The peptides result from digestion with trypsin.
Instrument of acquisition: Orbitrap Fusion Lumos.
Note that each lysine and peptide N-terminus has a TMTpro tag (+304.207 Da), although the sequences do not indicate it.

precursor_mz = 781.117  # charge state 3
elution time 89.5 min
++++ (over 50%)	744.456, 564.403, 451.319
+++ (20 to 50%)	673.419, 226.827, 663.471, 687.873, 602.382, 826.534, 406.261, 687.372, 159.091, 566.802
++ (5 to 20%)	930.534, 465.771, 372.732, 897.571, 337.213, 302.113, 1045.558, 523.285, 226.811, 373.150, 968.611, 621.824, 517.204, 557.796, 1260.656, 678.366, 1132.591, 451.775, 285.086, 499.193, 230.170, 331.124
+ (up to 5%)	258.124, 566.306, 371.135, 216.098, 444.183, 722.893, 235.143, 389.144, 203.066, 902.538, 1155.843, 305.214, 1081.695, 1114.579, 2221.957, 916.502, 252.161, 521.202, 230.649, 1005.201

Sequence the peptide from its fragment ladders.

The precursor appears at m/z 781.117 with charge 3+; its neutral mass is 2340.329 Da.

The y-ion series, read from the C-terminus, with a start of 19.018 (water plus a proton):
y1 451.319: +432.301 = K(+304.21)
y2 564.403: +113.084 = L/I
y3 663.471: +99.068 = V
y4 826.534: +163.063 = Y
y5 897.571: +71.037 = A
y6 968.611: +71.040 = A
y7 1081.695: +113.084 = L/I
The last y ion falls 1259.64 short of MH+, which corresponds to a stretch that the mass alone does not identify

Here is the b series, read from the N-terminus and starting from a proton (1.007):
b1 406.261: +405.254 = T with the terminal +304.21
b3 602.382: +196.121 = possibly P + V
b4 673.419: +71.037 = A
b5 744.456: +71.037 = A
b6 930.534: +186.078 = W
b7 1045.558: +115.024 = D
b8 1132.591: +87.033 = S
b9 1260.656: +128.065 = Q

These steps get as far as T[196.121 Da]AAWDSQLAAYVLK, leaving the gaps open. L = Leu or Ile.

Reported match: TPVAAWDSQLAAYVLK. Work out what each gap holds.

196.121 = PV (calculated 196.121)
Calculated mass 2340.334 Da; observed 2340.329 Da.

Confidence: 0.99
Peak labels:
159.09: imm. W
203.07: int. DS
216.10: int. SQ
258.12: int. AW
302.11: int. WD
305.21: tag ion
331.12: int. DSQ
371.14: int. WDS-H2O
373.15: int. AWD
389.14: int. WDS
406.26: b1
444.18: int. AAWD
451.32: y1
517.20: int. WDSQ
564.40: y2
602.38: b3
663.47: y3
673.42: b4
744.46: b5
826.53: y4
897.57: y5
902.54: a6
930.53: b6
968.61: y6
1045.56: b7
1081.70: y7
1114.58: b8-H2O
1132.59: b8
1260.66: b9